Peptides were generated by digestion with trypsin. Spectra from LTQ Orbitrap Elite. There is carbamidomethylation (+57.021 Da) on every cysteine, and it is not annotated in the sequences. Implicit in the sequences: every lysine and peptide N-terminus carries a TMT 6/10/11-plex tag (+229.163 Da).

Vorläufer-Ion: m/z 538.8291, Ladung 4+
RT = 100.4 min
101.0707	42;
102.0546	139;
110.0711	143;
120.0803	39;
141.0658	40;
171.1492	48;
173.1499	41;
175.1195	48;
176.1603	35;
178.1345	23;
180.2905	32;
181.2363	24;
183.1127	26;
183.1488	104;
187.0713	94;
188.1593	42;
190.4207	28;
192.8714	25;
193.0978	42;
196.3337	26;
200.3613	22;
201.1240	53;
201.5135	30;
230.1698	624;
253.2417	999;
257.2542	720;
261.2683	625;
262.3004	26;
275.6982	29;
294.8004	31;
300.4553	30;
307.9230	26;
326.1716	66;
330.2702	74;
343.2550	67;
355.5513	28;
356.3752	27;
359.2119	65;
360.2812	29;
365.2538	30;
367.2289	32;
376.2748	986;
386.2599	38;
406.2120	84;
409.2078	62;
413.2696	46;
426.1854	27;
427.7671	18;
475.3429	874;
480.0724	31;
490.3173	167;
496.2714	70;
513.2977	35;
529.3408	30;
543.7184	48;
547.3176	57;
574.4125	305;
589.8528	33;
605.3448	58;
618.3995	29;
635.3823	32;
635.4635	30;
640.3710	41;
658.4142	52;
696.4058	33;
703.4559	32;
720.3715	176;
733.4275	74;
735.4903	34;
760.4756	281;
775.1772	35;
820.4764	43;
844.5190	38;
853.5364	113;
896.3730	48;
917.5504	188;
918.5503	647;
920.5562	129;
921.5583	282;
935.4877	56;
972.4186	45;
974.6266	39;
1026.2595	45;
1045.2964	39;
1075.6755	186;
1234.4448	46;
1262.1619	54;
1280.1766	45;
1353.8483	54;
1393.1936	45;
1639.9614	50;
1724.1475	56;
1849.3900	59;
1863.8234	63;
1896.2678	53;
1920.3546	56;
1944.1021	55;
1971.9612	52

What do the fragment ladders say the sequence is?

From precursor m/z 538.8291 and charge 4+, the neutral mass comes to 2151.287 Da.

From a start of water plus a proton (19.018), the y ions read from the C-terminal end:
y1 376.2748: +357.2570 = K(+229.16)
y2 475.3429: +99.0681 = V
y3 574.4125: +99.0696 = V
y4 703.4559: +129.0434 = E
y5 760.4756: +57.0197 = G
From the final y ion to the full peptide (MH+): 1391.82 = residues left unassigned

b series from the N-terminal end, starting value H+ (1.007):
b1 359.2119: +358.2046 = E with the terminal +229.16
b2 496.2714: +137.0595 = H
b3 853.5364: +357.2650 = K(+229.16)

Across the two ladders, b 853.5364 to the complement of y 760.4756: 539.29 = residues left unassigned

Putting the steps together: EHK[539.29 Da]GEVVK. This is not a full sequence.

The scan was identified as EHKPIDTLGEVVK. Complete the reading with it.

PIDTL weighs 539.296, for the gap of 539.29.
Total: 2151.287 Da calculated, 2151.287 Da from the precursor.

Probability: 99%
Peak assignments: 376.2748 y1; 475.3429 y2; 230.1698 tag ion; 574.4125 y3; 760.4756 y5; 110.0711 H immonium; 102.0546 E immonium; 853.5364 b3; 496.2714 b2; 326.1716 internal PID; 359.2119 b1; 640.3710 b7++; 589.8528 b6++; 703.4559 y4